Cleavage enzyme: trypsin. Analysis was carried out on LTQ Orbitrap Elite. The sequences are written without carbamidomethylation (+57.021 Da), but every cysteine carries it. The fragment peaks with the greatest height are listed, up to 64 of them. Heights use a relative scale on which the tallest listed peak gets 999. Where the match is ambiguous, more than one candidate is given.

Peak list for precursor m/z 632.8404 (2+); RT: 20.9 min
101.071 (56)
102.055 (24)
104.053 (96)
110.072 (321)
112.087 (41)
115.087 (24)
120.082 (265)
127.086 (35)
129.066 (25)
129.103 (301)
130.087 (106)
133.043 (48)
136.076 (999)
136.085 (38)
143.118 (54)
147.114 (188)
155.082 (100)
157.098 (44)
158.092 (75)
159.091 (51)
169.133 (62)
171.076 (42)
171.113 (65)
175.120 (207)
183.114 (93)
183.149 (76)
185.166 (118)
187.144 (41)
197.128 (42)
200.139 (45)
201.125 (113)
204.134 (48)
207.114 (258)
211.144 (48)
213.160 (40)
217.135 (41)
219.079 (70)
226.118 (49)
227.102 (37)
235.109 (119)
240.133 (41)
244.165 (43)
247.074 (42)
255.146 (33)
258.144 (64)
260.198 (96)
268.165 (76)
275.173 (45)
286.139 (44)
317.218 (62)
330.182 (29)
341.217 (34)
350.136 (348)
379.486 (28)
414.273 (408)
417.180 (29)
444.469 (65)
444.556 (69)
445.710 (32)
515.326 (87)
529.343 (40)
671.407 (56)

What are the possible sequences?
YADMIGVTPGLK
Posterior probability: 99%

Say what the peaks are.
imm. M (104.053), int. PG-CO (127.086), y1-H2O (129.103), y1-NH3 (130.087), imm. Y (136.076), int. IG-CO (143.118), y1 (147.114), int. PG (155.082), int. GV (157.098), int. IG (171.113), int. VT-H2O (183.114), int. VT (201.125), a2 (207.114), int. DM-CO (219.079), b2 (235.109), int. GVT-H2O (240.133), int. DM (247.074), int. GVT (258.144), y2 (260.198), int. PGL (268.165), y3 (317.218), b3 (350.136), y4 (414.273), int. DMIG (417.180), y5 (515.326), y7 (671.407)

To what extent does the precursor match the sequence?
+10.2 ppm, based on a calculated m/z of 632.8339.

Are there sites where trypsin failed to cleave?
None present.

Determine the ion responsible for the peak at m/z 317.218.
That peak, m/z 317.218, is y3: the last 3 residues (GLK), charge 1+.